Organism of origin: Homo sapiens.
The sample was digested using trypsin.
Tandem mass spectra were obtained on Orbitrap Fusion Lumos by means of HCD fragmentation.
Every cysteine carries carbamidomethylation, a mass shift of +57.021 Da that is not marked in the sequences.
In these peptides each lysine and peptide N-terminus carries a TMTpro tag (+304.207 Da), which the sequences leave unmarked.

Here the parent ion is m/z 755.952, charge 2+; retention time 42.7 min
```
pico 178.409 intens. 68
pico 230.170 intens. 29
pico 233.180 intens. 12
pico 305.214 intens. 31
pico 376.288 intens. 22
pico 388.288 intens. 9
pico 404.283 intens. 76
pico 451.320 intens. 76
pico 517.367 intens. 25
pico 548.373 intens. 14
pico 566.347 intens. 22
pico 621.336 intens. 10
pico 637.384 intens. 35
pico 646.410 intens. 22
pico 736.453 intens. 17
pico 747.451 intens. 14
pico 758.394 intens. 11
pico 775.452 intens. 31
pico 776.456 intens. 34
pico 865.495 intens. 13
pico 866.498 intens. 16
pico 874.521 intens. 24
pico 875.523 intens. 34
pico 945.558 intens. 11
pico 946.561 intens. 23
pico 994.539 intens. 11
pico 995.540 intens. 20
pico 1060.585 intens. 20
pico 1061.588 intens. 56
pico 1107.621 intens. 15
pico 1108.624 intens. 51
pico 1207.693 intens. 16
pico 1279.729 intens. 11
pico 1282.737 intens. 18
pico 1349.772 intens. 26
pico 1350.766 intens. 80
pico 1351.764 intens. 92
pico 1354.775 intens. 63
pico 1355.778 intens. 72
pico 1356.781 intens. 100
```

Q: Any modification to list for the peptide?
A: No, none to report.

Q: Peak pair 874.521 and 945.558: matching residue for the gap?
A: Between the peaks lies a gap of 71.037, matching alanine (A), for which the residue mass is 71.037.

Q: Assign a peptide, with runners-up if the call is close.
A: VLEEVADK [0.99]

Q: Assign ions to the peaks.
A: 305.214 (whole tag), 376.288 (a1+), 404.283 (b1+), 451.320 (y1+), 517.367 (b2+), 566.347 (y2+), 637.384 (y3+), 646.410 (b3+), 736.453 (y4+), 775.452 (b4+), 865.495 (y5+), 874.521 (b5+), 945.558 (b6+), 994.539 (y6+), 1060.585 (b7+), 1107.621 (y7+)